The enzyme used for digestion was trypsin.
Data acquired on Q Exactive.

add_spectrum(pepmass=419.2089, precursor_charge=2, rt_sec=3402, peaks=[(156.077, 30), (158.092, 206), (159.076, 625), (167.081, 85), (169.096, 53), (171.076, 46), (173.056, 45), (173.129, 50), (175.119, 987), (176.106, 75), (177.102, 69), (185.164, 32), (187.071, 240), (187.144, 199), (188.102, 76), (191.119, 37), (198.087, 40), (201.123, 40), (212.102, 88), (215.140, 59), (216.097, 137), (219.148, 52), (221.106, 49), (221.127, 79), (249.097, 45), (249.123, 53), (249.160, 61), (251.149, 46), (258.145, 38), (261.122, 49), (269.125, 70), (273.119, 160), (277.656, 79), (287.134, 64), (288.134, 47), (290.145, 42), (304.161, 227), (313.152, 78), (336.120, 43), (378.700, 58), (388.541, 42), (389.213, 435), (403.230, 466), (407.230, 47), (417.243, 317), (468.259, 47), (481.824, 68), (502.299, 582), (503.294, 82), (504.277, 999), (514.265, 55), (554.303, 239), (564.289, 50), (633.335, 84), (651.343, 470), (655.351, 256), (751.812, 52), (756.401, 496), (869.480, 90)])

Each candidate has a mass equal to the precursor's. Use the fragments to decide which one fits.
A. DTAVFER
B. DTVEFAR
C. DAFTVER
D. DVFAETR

C
Matched b and y ions: 2 for A, 1 for B, 6 for C and 1 for D.

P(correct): 0.99
Identified fragments:
m/z 158.09: y1-NH3
m/z 159.08: a2
m/z 173.13: int TV-CO
m/z 175.12: y1
m/z 187.07: b2
m/z 201.12: int TV
m/z 221.13: int FT-CO
m/z 249.12: int FT
m/z 287.13: y2-NH3
m/z 304.16: y2
m/z 403.23: y3
m/z 504.28: y4
m/z 633.34: y5-H2O
m/z 651.34: y5
Likely interfering peptide: APNTLTTHLER, charge 3, m/z 418.23; its peaks: b2 169.10, y3 417.24, y4 554.30, y5 655.35, y6 756.40, y7 869.48